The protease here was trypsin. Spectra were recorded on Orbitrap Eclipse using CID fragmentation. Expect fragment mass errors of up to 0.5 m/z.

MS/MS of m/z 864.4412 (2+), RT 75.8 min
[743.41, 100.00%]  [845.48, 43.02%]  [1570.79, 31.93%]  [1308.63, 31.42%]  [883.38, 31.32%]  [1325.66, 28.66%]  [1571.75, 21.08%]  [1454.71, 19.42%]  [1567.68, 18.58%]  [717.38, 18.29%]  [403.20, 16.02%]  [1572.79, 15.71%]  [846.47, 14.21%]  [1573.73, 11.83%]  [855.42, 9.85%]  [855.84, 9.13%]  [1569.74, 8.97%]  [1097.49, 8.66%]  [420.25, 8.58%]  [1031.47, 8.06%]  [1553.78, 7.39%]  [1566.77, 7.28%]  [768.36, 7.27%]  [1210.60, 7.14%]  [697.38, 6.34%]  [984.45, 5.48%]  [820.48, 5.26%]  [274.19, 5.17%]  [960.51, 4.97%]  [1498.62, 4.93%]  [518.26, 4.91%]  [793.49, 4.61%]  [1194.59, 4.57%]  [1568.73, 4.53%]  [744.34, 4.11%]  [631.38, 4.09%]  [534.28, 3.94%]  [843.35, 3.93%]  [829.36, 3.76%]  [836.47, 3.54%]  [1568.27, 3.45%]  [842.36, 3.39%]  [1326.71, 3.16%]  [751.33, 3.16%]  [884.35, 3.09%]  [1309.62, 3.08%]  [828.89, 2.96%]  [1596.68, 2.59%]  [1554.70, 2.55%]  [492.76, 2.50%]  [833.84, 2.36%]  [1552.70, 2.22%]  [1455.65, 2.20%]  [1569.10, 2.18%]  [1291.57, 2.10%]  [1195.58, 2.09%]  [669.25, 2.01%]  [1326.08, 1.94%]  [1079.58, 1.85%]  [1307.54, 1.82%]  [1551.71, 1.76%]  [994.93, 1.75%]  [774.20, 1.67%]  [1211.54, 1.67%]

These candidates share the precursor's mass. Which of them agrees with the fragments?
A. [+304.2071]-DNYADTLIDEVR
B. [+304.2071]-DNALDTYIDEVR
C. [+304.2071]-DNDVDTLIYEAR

A, [+304.2071]-DNYADTLIDEVR.

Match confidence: 99%
Peak annotations: {"274.19": "y2", "403.20": "y3", "420.25": "b1", "518.26": "y4", "534.28": "b2", "631.38": "y5", "669.25": "a3", "697.38": "b3", "751.33": "b4-17", "768.36": "b4", "845.48": "y7", "846.47": "y7 iso1", "883.38": "b5", "884.35": "b5 iso1", "960.51": "y8", "984.45": "b6", "1031.47": "y9", "1079.58": "b7-18", "1097.49": "b7", "1194.59": "y10", "1195.58": "y10 iso1", "1210.60": "b8", "1211.54": "b8 iso1", "1291.57": "y11-17", "1307.54": "b9-18", "1308.63": "y11", "1309.62": "y11 iso1", "1325.66": "b9", "1454.71": "b10", "1455.65": "b10 iso1", "1553.78": "b11", "1554.70": "b11 iso1"}